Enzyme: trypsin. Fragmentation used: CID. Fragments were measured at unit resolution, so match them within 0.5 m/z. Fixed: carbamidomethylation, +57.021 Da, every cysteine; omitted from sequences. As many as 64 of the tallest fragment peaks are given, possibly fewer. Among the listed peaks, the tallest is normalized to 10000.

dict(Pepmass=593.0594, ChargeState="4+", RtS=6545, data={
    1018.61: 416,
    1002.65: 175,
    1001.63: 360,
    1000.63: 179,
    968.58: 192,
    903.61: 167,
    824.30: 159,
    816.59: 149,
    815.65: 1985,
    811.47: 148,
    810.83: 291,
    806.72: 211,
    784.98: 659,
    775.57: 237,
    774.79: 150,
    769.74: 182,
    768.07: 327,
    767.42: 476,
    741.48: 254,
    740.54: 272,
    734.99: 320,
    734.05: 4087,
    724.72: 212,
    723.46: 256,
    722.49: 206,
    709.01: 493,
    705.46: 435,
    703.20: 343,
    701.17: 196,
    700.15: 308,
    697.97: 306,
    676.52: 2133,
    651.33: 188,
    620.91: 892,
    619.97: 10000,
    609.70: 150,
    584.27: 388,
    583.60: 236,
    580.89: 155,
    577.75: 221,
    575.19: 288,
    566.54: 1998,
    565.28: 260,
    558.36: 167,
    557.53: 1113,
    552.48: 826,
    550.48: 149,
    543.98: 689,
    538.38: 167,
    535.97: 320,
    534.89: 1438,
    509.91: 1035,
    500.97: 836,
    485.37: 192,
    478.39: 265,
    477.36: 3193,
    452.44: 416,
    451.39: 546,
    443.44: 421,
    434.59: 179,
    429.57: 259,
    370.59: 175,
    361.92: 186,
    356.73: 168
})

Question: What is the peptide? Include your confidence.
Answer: QKLQELYDLGIDPFGSKFDR (very strong, 99%)

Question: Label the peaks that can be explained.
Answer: 477.36 y8++, 500.97 b8-H2O++, 509.91 b8++, 534.89 y9++, 557.53 b9-H2O++, 565.28 y4, 566.54 b9++, 619.97 y11++, 676.52 y12++, 709.01 b12++, 722.49 b6-H2O, 723.46 b6-NH3, 734.05 y13++, 740.54 b6, 815.65 y14++, 1018.61 b8

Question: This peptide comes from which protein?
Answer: Lysine--tRNA ligase (lysS, Q53638), residues 14 to 33 (shared; other genes: 2).

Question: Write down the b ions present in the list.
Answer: b6, b8, b9 and b12.